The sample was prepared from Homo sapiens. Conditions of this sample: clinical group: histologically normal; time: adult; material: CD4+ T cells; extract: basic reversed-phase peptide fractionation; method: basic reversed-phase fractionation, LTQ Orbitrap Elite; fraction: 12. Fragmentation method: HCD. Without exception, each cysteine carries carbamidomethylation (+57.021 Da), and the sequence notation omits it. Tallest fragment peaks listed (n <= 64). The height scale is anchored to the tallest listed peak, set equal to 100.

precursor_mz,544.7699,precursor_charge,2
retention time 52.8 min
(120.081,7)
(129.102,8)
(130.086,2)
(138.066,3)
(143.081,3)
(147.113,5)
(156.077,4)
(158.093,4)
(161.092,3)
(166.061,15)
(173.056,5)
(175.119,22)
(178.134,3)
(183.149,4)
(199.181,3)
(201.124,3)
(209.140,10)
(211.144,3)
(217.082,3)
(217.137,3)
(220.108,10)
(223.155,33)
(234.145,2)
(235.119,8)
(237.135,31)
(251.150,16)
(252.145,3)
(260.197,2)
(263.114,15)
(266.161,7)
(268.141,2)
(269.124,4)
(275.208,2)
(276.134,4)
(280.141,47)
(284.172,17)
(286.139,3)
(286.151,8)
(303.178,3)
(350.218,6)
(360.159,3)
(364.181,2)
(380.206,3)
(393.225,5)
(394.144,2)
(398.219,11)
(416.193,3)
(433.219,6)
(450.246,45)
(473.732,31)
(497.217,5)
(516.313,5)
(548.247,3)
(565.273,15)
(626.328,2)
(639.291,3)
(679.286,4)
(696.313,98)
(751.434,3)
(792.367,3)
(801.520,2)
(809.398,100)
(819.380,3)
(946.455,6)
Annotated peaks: 175.119 -> y1 +R, 303.178 -> y2 +Q, 450.246 -> y3 +F, 565.273 -> y4 +D, 696.313 -> y5 +M, 809.398 -> y6 +I, 946.455 -> y7 +H, 473.732 -> y7(2+), 143.081 -> b1 +(+43.01)-V, 280.141 -> b2 +H, 393.225 -> b3 +I, 639.291 -> b5 +MD, 158.093 -> y1-NH3, 286.151 -> y2-NH3, 433.219 -> y3-NH3, 548.247 -> y4-NH3, 679.286 -> y5-NH3, 792.367 -> y6-NH3, 252.145 -> a2, 223.155 -> int HI-CO, 251.150 -> int HI, 276.134 -> int FQ, 360.159 -> int IMD, 394.144 -> int MDF, 497.217 -> int HIMD, 120.081 -> F immonium
Candidate: (+43.01)-VHIMDFQR (confident, 99%)
Formula: C47H73N15O13S; Explained intensity: 68%; Organism: Homo sapiens; Residues whose order the peaks leave open: none